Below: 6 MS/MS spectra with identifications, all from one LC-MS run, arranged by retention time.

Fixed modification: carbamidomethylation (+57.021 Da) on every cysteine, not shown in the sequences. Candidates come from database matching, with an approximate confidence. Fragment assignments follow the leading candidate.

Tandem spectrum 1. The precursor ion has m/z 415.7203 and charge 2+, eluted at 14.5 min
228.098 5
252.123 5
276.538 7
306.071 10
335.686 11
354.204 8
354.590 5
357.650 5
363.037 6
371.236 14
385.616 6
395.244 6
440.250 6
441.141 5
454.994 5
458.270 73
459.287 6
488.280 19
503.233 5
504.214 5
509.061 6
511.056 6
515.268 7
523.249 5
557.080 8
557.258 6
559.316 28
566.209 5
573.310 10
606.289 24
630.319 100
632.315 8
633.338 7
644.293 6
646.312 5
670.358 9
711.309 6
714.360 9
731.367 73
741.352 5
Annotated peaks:
- 371.24: y3
- 458.27: y4
- 573.31: y5
- 630.32: y6
- 731.37: y7
- 557.26: b6
Suggested sequence: VTGDSPVR - 99%
Chemical formula: C34H59N11O13 | Source protein: DNA gyrase subunit B (gyrB, B8GXQ0)

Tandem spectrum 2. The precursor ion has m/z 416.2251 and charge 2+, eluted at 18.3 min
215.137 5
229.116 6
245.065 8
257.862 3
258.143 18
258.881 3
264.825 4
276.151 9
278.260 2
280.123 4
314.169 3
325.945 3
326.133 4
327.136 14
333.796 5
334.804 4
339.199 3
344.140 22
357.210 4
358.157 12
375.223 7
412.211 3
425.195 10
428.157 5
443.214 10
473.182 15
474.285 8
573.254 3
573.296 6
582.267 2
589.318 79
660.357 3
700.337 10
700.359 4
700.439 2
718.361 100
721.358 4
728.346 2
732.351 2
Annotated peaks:
- 276.15: y2
- 375.22: y3
- 474.29: y4
- 589.32: y5
- 718.36: y6
- 358.16: b3
- 258.14: y2-H2O
- 357.21: y3-H2O
- 700.36: y6-H2O
- 215.14: a2
- 229.12: internal VE
- 314.17: internal DVV
- 326.13: internal EDV-H2O
- 344.14: internal EDV
- 443.21: internal EDVV
Suggested sequence: IEDVVEK - 99%
Chemical formula: C36H62N8O14 | Source protein: chorismate mutase (CCNA_01173, A0A0H3C6N4)

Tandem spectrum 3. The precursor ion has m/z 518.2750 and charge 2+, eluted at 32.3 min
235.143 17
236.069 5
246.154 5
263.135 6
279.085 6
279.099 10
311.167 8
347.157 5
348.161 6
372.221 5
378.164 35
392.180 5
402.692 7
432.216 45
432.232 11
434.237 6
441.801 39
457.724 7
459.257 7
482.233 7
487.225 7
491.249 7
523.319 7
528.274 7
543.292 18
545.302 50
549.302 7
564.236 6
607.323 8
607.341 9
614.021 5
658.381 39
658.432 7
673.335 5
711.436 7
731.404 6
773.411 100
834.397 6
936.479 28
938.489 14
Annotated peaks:
- 246.15: y2
- 432.22: y4
- 545.30: y5
- 658.38: y6
- 773.41: y7
- 936.48: y8
- 263.14: b2
- 378.16: b3
- 491.25: b4
- 528.27: y5-NH3
- 235.14: a2
- 392.18: internal YDL
Suggested sequence: VYDLLGEAR - 99%
Chemical formula: C46H74N12O15 | Source protein: Protein NO VEIN C-terminal domain-containing protein (CCNA_01081, A0A0H3C6F8)

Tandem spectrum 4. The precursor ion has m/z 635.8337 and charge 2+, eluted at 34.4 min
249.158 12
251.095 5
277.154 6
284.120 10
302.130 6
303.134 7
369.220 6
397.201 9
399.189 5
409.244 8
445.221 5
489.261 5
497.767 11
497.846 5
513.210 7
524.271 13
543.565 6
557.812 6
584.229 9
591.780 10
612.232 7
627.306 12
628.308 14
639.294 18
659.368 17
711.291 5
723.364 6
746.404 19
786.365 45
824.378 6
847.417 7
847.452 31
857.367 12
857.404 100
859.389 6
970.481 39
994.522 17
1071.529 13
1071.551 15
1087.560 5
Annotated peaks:
- 659.37: y7
- 746.40: y8
- 847.45: y9
- 994.52: y10
- 497.77: y10²⁺
- 277.15: b2
- 857.40: b8
- 249.16: a2
Suggested sequence: YLFTSGSTGLPK - 90%
Chemical formula: C59H91N13O18 | Source protein: Feruloyl-CoA synthetase (CCNA_03446, A0A0H3CBL8)
Probable second peptide in the scan: AETIAFDDYVK (2+, m/z 636.31): y3 409.24, y4 524.27, y5 639.29, y6 786.37, y9 1071.53

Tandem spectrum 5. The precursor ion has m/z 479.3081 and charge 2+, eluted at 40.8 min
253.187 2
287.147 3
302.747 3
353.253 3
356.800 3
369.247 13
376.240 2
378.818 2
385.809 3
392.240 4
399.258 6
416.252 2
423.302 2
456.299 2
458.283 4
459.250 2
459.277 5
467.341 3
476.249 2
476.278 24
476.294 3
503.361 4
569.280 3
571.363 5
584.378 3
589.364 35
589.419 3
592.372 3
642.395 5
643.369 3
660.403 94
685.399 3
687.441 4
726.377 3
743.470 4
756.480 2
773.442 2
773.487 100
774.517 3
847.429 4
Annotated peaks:
- 476.28: y4
- 589.36: y5
- 660.40: y6
- 773.49: y7
- 369.25: b4
- 459.25: y4-NH3
- 571.36: y5-H2O
- 642.40: y6-H2O
- 643.37: y6-NH3
- 399.26: internal LALT
Suggested sequence: AILALTLSR - 99%
Chemical formula: C43H80N12O12 | Source protein: DNA gyrase subunit A (gyrA, A0A0H3C8L4)

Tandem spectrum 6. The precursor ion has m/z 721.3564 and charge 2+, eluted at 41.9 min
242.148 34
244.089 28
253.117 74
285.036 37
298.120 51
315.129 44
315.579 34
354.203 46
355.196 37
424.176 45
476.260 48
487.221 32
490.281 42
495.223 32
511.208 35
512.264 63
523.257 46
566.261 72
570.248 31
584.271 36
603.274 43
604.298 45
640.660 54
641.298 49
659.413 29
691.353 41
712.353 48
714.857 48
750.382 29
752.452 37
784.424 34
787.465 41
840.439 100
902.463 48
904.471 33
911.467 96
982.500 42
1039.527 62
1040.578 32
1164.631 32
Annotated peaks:
- 523.26: y4
- 840.44: y7
- 911.47: y8
- 982.50: y9
- 1039.53: y10
- 584.27: b7-H2O
- 641.30: b8-H2O
- 712.35: parent-H2O²⁺
- 242.15: internal LGA
Suggested sequence: DSSLGAAGLFNAYR - 90%
Chemical formula: C63H96N18O21 | Source protein: Circularly permuted ATP-grasp type 2 protein (CCNA_01674, A0A0H3C758)

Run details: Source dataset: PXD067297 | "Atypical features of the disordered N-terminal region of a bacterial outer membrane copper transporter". The sample is from Caulobacter vibrioides NA1000. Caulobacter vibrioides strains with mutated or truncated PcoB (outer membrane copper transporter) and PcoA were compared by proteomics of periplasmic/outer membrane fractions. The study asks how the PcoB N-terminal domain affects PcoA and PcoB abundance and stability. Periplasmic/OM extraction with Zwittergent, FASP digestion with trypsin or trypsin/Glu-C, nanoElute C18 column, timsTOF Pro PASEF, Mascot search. Sample conditions: strain: NA1000; medium: PYE. Cleavage enzyme: trypsin. Instrument | timsTOF Pro.